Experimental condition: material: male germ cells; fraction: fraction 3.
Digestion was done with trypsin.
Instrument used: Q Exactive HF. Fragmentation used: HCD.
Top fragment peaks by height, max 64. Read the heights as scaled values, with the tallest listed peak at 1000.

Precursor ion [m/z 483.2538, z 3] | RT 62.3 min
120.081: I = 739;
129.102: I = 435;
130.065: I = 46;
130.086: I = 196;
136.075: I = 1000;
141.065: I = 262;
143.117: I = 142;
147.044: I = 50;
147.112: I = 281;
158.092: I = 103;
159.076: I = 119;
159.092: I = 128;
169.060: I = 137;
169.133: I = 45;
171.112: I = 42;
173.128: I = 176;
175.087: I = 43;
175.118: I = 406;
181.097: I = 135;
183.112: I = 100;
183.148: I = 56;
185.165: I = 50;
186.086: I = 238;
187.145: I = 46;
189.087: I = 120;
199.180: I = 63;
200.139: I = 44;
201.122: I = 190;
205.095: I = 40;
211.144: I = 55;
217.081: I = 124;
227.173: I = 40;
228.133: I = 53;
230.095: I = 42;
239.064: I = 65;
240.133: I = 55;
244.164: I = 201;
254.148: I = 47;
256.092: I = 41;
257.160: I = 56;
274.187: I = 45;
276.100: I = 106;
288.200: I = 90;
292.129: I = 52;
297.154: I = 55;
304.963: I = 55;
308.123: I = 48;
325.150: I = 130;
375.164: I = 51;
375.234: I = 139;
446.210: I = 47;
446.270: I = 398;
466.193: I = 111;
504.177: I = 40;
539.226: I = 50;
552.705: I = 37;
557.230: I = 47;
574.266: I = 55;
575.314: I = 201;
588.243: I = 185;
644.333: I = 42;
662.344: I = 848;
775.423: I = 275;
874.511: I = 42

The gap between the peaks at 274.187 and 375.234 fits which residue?
Delta = 101.047; match: threonine (T) (residue mass 101.048).

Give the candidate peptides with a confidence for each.
* ANLSGMVISEATVR: 99%

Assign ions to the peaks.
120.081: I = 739 [?];
129.102: I = 435 [?];
130.065: I = 46 [?];
130.086: I = 196 [?];
136.075: I = 1000 [?];
141.065: I = 262 [?];
143.117: I = 142 [?];
147.044: I = 50 [?];
147.112: I = 281 [?];
158.092: I = 103 [a2];
159.076: I = 119 [?];
159.092: I = 128 [?];
169.060: I = 137 [b2-NH3];
169.133: I = 45 [?];
171.112: I = 42 [?];
173.128: I = 176 [?];
175.087: I = 43 [?];
175.118: I = 406 [y1];
181.097: I = 135 [?];
183.112: I = 100 [?];
183.148: I = 56 [?];
185.165: I = 50 [?];
186.086: I = 238 [b2];
187.145: I = 46 [?];
189.087: I = 120 [?];
199.180: I = 63 [?];
200.139: I = 44 [?];
201.122: I = 190 [?];
205.095: I = 40 [?];
211.144: I = 55 [?];
217.081: I = 124 [?];
227.173: I = 40 [?];
228.133: I = 53 [?];
230.095: I = 42 [?];
239.064: I = 65 [?];
240.133: I = 55 [?];
244.164: I = 201 [?];
254.148: I = 47 [?];
256.092: I = 41 [?];
257.160: I = 56 [y2-NH3];
274.187: I = 45 [y2];
276.100: I = 106 [int(SGM)];
288.200: I = 90 [?];
292.129: I = 52 [?];
297.154: I = 55 [?];
304.963: I = 55 [?];
308.123: I = 48 [?];
325.150: I = 130 [?];
375.164: I = 51 [?];
375.234: I = 139 [y3];
446.210: I = 47 [?];
446.270: I = 398 [y4];
466.193: I = 111 [?];
504.177: I = 40 [?];
539.226: I = 50 [?];
552.705: I = 37 [?];
557.230: I = 47 [b6-NH3];
574.266: I = 55 [b6];
575.314: I = 201 [y5];
588.243: I = 185 [?];
644.333: I = 42 [y6-H2O];
662.344: I = 848 [y6];
775.423: I = 275 [y7];
874.511: I = 42 [?]

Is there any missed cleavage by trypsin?
Missed cleavages: none.

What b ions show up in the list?
b2 and b6.

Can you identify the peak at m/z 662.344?
The peak at m/z 662.344 is assigned to y6, which represents the last 6 residues (SEATVR), charge 1+.